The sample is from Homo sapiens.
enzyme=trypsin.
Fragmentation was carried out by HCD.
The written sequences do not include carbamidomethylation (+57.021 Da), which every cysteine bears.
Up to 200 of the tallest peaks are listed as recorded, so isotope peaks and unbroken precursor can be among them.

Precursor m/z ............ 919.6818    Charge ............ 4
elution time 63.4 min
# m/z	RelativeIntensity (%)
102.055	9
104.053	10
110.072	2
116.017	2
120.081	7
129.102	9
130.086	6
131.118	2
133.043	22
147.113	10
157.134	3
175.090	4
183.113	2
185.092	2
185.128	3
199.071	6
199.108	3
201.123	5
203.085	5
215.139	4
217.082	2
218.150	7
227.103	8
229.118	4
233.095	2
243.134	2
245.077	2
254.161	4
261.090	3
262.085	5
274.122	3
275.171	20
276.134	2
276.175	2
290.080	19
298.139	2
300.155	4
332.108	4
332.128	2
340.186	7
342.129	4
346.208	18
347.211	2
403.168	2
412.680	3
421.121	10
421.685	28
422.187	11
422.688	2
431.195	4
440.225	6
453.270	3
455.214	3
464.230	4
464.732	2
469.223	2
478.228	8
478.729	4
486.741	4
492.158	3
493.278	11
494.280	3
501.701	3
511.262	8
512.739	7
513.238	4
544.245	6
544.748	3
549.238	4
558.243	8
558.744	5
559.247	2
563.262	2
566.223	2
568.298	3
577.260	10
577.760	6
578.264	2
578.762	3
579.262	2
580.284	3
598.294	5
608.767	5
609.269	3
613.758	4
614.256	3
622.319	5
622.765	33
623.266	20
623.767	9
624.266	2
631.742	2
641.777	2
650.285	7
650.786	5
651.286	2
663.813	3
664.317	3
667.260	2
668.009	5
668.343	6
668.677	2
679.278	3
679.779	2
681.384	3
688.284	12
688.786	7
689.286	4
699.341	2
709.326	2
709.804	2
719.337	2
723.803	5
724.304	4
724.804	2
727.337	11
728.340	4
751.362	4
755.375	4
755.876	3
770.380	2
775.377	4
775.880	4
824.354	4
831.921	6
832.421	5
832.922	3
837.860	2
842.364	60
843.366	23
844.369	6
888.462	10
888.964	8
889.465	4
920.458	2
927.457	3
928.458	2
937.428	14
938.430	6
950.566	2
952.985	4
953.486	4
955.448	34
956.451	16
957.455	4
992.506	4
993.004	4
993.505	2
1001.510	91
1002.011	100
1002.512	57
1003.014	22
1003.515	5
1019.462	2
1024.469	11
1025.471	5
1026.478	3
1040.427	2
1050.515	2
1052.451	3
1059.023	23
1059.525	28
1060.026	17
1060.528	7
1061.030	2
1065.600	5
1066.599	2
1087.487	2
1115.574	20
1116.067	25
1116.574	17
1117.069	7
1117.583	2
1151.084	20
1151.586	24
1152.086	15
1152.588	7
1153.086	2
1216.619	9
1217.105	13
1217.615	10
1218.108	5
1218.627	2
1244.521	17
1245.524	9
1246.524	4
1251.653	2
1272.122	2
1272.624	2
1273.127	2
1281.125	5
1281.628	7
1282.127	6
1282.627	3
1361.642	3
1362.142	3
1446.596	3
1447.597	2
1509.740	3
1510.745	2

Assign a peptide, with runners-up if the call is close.
PRGEASEDLCEMALDPELLLLRDDGEEEFAGAK
Reliability: very high

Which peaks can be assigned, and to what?
102.055,immonium E
104.053,immonium M
120.081,immonium F
129.102,y1-H2O
130.086,y1-NH3
133.043,immonium C(cam)
147.113,y1
157.134,AL-CO internal
175.090,MA-CO internal
185.128,AL internal
199.071,SE-H2O internal
199.108,PE-CO internal
201.123,y2-NH3
203.085,MA internal
215.139,EL-CO internal
217.082,SE internal
218.150,y2
227.103,PE internal
229.118,DL internal
233.095,EM-CO internal
243.134,EL internal
245.077,ED internal
254.161,b2
261.090,EM internal
262.085,CE-CO internal
274.122,LC internal
275.171,y3
276.134,FAG internal
276.175,y3 isotope
290.080,CE internal
300.155,ALD internal
332.108,SED internal
332.128,EMA internal
340.186,PEL internal
342.129,DPE internal
346.208,y4
347.211,y4 isotope
412.680,b8-H2O^2+
421.121,CEM internal
421.685,b8^2+
422.187,b8^2+ isotope
422.688,b8^2+ 2nd isotope
431.195,MALD internal
440.225,b4
453.270,PELL internal
455.214,LDPE internal
478.228,b9^2+
478.729,b9^2+ isotope
492.158,CEMA internal
493.278,y5
494.280,y5 isotope
511.262,b5
549.238,b10-H2O^2+
558.243,b10^2+
558.744,b10^2+ isotope
559.247,b10^2+ 2nd isotope
580.284,b6-H2O
598.294,b6
613.758,b11-H2O^2+
614.256,b11-H2O^2+ isotope
622.319,y6
622.765,b11^2+
623.266,b11^2+ isotope
623.767,b11^2+ 2nd isotope
624.266,b11^2+ 3rd isotope
668.009,y18^3+
668.343,y18^3+ isotope
668.677,y18^3+ 2nd isotope
679.278,b12-H2O^2+
679.779,b12-H2O^2+ isotope
688.284,b12^2+
688.786,b12^2+ isotope
689.286,b12^2+ 2nd isotope
699.341,a7
709.326,b7-H2O
723.803,b13^2+
724.304,b13^2+ isotope
724.804,b13^2+ 2nd isotope
727.337,b7
728.340,b7 isotope
751.362,y7
775.377,y14^2+
775.880,y14^2+ isotope
824.354,b8-H2O
831.921,y15^2+
832.421,y15^2+ isotope
832.922,y15^2+ 2nd isotope
837.860,b15^2+
842.364,b8
843.366,b8 isotope
844.369,b8 2nd isotope
888.462,y16^2+
888.964,y16^2+ isotope
889.465,y16^2+ 2nd isotope
927.457,a9
928.458,a9 isotope
937.428,y9
938.430,y9 isotope
952.985,y17^2+
953.486,y17^2+ isotope
955.448,b9
956.451,b9 isotope
957.455,b9 2nd isotope
992.506,y18-H2O^2+
993.004,y18-H2O^2+ isotope
993.505,y18-H2O^2+ 2nd isotope
1001.510,y18^2+
1002.011,y18^2+ isotope
1002.512,y18^2+ 2nd isotope
1003.014,y18^2+ 3rd isotope
1050.515,y19-NH3^2+
1052.451,y10
1059.023,y19^2+
1059.525,y19^2+ isotope
1060.026,y19^2+ 2nd isotope
1060.528,y19^2+ 3rd isotope
1115.574,y20^2+
1116.067,y20^2+ isotope
1116.574,y20^2+ 2nd isotope
1117.069,y20^2+ 3rd isotope
1151.084,y21^2+
1151.586,y21^2+ isotope
1152.086,y21^2+ 2nd isotope
1152.588,y21^2+ 3rd isotope
1244.521,b11
1245.524,b11 isotope
1246.524,b11 2nd isotope
1272.122,y23-H2O^2+
1272.624,y23-H2O^2+ isotope
1273.127,y23-H2O^2+ 2nd isotope
1281.125,y23^2+
1281.628,y23^2+ isotope
1282.127,y23^2+ 2nd isotope
1282.627,y23^2+ 3rd isotope
1361.642,b24-NH3^2+
1362.142,b24-NH3^2+ isotope
1446.596,b13
1447.597,b13 isotope

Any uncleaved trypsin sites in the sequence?
2 left uncut: after R2 and R22.

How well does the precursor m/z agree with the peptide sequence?
The error is -2.7 ppm, given a calculated m/z of 919.6843.

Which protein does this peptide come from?
Cell cycle and apoptosis regulator protein 2 (CCAR2, Q8N163), residues 635 to 667.